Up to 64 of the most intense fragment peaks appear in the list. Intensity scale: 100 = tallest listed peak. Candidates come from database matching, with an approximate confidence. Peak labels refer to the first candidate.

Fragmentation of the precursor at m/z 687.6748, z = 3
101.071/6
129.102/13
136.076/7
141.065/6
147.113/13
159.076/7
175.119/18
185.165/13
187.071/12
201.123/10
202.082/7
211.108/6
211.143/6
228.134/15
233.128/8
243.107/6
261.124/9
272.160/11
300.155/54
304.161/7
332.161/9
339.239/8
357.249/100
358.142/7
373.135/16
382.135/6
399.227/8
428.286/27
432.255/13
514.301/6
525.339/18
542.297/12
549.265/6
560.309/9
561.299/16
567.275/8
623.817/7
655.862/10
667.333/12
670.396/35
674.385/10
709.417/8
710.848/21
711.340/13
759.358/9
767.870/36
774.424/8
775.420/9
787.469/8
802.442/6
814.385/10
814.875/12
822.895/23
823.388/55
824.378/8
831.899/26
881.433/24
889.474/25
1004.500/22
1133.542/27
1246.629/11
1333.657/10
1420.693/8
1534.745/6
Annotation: {"imm Q": 101.071, "a2": 159.076, "y1": 175.119, "b2": 187.071, "int(SL)": 201.123, "int(NS)": 202.082, "int(VQ)": 228.134, "int(QN)": 243.107, "a3": 272.160, "b3": 300.155, "y2": 304.161, "b4": 399.227, "y3": 432.255, "y4": 561.299, "y9^2+": 567.275, "y10^2+": 623.817, "y11^2+": 667.333, "y5": 674.385, "y12^2+": 710.848, "y13-17^2+": 759.358, "y13^2+": 767.870, "y6": 802.442, "y14-18^2+": 822.895, "y14-17^2+": 823.388, "y14^2+": 831.899, "y15^2+": 881.433, "y7": 889.474, "y8": 1004.500, "y9": 1133.542, "y10": 1246.629, "y11": 1333.657, "y12": 1420.693, "y13": 1534.745}
Candidates, best first:
1) ADIVQNSSLEDSQIEKER, high, 99%
PTMs: none
Formula: C84H141N25O35
Calculated monoisotopic mass: 2060.0022 Da
Intensity explained: 56%
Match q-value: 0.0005
Source protein: Cytochrome b-c1 complex subunit 1, mitochondrial (Uqcrc1, Q9CZ13)
Protein positions: 148-165
Protein's organism: Mus musculus
Observed mass: 2060.003 Da
Cleavage: one end was not made by the enzyme
Order not fixed by the main ion series: A1-D2

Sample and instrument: Sample: Mus musculus. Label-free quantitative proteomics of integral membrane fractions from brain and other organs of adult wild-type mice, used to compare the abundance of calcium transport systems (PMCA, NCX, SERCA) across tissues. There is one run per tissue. Sample details: genotype: wild type; material: heart; extract: integral membrane fraction (carbonate-extracted); time: adult. Digestion was done with trypsin.